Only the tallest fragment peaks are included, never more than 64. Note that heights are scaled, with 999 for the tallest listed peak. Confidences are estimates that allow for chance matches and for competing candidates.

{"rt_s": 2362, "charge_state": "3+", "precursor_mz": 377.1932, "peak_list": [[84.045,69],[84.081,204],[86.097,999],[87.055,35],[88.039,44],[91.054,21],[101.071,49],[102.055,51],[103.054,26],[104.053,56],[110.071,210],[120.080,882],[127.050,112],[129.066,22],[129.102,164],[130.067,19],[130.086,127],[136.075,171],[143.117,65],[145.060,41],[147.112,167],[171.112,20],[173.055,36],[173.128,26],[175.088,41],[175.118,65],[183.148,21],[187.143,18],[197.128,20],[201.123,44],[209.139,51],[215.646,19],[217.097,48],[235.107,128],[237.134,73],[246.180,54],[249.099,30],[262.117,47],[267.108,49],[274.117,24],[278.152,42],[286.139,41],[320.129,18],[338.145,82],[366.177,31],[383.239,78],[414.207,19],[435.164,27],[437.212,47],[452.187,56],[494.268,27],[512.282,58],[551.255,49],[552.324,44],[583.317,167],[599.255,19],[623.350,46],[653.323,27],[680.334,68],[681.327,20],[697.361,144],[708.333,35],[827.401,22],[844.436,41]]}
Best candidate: IGDFNAEHVK (99%)
PTMs: none | Chemical formula: C50H76N14O16 | Observed mass: 1128.558 Da | Stretches of unproven order: I1-G2
Explained peaks: [(84.05, "immonium E-H2O"), (84.08, "immonium K-NH3"), (86.10, "immonium L/I"), (87.06, "immonium N"), (88.04, "immonium D"), (102.06, "immonium E"), (110.07, "immonium H"), (120.08, "immonium F"), (129.10, "y1-H2O"), (130.09, "y1-NH3"), (143.12, "a2"), (145.06, "internal GD-CO"), (147.11, "y1"), (171.11, "b2"), (173.06, "internal GD"), (209.14, "internal HV-CO"), (237.13, "internal HV"), (246.18, "y2"), (249.10, "internal EH-H2O"), (262.12, "internal FN"), (267.11, "internal EH"), (286.14, "b3"), (338.15, "internal AEH"), (366.18, "internal EHV"), (383.24, "y3"), (414.21, "y7-NH3^2+"), (437.21, "internal AEHV"), (452.19, "internal NAEH"), (494.27, "y4-H2O"), (512.28, "y4"), (583.32, "y5"), (680.33, "y6-NH3"), (697.36, "y6"), (827.40, "y7-NH3"), (844.44, "y7")]

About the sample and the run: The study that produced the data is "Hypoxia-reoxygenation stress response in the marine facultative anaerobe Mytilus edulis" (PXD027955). This sample is of Mytilus edulis origin. The sample: material: digestive gland mitochondria; extract: phosphoprotein enrichment; treatment: hypoxia-reoxygenation (10 min anoxia, 15 min reoxygenation). The protease used was trypsin. Instrument = Q Exactive.